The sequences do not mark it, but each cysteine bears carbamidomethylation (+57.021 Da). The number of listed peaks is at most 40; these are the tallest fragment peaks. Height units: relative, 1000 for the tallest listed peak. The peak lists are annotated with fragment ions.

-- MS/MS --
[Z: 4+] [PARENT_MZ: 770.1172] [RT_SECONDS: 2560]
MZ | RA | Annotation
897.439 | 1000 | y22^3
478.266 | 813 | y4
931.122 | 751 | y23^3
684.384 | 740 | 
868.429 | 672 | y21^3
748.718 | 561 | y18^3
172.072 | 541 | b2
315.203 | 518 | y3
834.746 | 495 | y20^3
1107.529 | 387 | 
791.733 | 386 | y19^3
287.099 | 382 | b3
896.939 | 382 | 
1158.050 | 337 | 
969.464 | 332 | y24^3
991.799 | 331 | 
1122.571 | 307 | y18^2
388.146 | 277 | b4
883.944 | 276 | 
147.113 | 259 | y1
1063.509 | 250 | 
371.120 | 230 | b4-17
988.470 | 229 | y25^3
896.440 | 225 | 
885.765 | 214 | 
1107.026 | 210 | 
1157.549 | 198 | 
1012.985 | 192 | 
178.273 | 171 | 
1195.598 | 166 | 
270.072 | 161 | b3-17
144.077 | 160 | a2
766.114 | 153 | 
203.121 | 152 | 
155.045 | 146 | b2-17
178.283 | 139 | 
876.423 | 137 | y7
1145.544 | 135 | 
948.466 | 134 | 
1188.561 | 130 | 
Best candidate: NGDTSTEEPMLNVQRIRMEPWDYPAK 0.90
Molecular formula: C132H205N37O44S2 | Calculated mass: 3076.4383 Da | Matched intensity: 63% | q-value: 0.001 | Protein match: Small ribosomal subunit protein mS34 (MRPS34, P82930) | Organism: Homo sapiens | Order not fixed by the main ion series: P9-E19, P20-D22, P24-A25

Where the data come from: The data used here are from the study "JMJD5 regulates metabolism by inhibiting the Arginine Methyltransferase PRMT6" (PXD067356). The study's record names Homo sapiens and Mus musculus. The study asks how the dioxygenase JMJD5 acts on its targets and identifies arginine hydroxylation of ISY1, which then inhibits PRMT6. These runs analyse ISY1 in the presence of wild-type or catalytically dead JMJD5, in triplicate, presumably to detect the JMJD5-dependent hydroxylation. Conditions of this sample: genotype: JMJD5 wild type. Digested with trypsin. Note that the data were acquired on Orbitrap Fusion Lumos with HCD fragmentation.